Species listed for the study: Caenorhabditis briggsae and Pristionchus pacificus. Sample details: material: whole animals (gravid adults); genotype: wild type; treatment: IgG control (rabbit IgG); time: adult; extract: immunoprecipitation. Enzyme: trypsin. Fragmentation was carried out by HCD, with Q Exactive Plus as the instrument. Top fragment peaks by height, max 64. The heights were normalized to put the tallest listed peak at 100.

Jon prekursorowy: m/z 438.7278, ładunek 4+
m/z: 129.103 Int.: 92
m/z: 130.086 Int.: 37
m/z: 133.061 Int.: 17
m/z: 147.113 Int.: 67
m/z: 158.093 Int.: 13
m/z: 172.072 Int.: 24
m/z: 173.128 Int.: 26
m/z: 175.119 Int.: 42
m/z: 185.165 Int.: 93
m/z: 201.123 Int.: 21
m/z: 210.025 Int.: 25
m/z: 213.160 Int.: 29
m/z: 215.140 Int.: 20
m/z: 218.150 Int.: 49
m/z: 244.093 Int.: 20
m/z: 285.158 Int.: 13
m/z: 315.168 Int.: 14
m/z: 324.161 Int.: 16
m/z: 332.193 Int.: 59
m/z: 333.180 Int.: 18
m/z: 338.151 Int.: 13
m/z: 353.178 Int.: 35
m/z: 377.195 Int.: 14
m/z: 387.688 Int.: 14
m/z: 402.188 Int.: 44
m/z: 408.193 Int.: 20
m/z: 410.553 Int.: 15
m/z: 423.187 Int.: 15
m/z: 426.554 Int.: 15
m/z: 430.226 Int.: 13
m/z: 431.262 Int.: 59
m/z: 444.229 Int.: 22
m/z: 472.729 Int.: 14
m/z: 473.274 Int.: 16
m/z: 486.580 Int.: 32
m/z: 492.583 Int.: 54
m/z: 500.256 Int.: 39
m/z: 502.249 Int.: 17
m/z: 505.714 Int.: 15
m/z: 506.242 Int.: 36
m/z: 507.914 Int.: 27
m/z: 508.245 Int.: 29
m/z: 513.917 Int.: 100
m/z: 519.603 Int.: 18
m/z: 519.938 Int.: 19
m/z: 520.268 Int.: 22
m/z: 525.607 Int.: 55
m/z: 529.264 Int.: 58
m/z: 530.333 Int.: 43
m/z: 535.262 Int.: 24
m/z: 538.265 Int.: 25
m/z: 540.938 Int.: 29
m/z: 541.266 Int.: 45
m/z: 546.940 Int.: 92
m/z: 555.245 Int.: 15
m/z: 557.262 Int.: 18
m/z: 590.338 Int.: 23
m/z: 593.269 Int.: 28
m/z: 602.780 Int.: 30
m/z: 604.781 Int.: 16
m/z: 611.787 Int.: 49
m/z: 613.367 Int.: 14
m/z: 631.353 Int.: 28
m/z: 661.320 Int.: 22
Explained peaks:
513.917  y(13)^3
185.165  a(2)
546.940  y(14)^3
129.103  y(1)-18
147.113  y(1)
332.193  y(3)
431.262  y(4)
529.264  b(9)-18^2
611.787  b(10)^2
218.150  y(2)
530.333  y(5)
130.086  y(1)-17
602.780  b(10)-18^2
213.160  b(2)
538.265  b(9)^2
661.320  b(11)^2
444.229  b(7)^2
201.123  y(2)-17
408.193  b(10)^3
613.367  y(6)-64
315.168  y(3)-17
285.158  VNA internal
Hits:
#1 IVHREDHTSM(+15.99)VVNAK, probability 0.99
Chemical formula: C73H122N24O24S
Monoisotopic mass: 1750.8785 Da
Cleavages seen: 9 of 14
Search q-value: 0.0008
Protein match: Cle-1 (WBGene00096046, A0A2A6CIR4)
Position in protein: 713-727
Residues the ladder does not order: H3-H7, T8-S9